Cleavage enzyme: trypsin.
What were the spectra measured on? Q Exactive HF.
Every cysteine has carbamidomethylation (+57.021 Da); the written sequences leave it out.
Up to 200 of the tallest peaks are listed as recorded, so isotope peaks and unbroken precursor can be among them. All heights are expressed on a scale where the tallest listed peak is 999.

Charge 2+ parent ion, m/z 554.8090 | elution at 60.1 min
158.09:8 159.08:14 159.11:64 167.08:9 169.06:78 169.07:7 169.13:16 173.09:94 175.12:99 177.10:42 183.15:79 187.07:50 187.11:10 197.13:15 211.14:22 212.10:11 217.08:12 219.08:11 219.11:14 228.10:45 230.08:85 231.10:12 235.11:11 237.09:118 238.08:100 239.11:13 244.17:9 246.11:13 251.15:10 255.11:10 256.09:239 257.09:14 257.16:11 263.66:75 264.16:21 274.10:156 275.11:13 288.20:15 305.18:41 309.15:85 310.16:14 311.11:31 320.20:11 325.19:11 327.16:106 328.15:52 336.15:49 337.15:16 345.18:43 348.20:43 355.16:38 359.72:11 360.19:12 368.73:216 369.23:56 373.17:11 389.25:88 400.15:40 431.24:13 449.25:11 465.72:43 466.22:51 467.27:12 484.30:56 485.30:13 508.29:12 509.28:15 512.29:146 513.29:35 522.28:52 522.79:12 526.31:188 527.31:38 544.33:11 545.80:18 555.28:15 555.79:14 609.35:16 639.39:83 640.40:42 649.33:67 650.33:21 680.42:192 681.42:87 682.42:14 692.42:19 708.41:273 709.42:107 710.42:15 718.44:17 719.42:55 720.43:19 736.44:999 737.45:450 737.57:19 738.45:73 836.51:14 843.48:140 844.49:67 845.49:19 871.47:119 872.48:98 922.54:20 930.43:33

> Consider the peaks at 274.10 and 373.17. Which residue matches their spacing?
The distance between the peaks is 99.07, which fits the residue mass of valine (V), 99.07.

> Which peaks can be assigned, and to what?
y1 = 175.12; y2 = 288.20; y3 = 389.25; y4 = 526.31; y5 = 639.39; y5++ = 320.20; y6 = 736.44; y6++ = 368.73; y8 = 922.54; b2 = 187.07; b3 = 274.10; b4 = 373.17; y1-NH3 = 158.09; y4-H2O = 508.29; y4-NH3 = 509.28; y6-H2O = 718.44; y6-NH3 = 719.42; y6-H2O++ = 359.72; b2-H2O = 169.06; b3-H2O = 256.09; b4-H2O = 355.16; a2 = 159.08; a3 = 246.11; a4 = 345.18; precursor-H2O++ = 545.80; int(SV-CO) = 159.11; int(VP-CO) = 169.13; int(PL-CO) = 183.15; int(SV) = 187.11; int(VP) = 197.13; int(PL) = 211.14; int(HT) = 239.11; int(LH) = 251.15; int(PLH) = 348.20; int(PLHT) = 449.25; b3-H2O iso1 = 257.09; b3 iso1 = 275.11; y6++ iso1 = 369.23; y4 iso1 = 527.31; y5 iso1 = 640.40; y6-NH3 iso1 = 720.43; y6 iso1 = 737.45; y6 iso2 = 738.45

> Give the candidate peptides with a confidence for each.
EGSVPLHTLR (99%)

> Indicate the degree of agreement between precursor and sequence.
The calculated m/z equals 554.8091; accordingly, the error equals -0.2 ppm.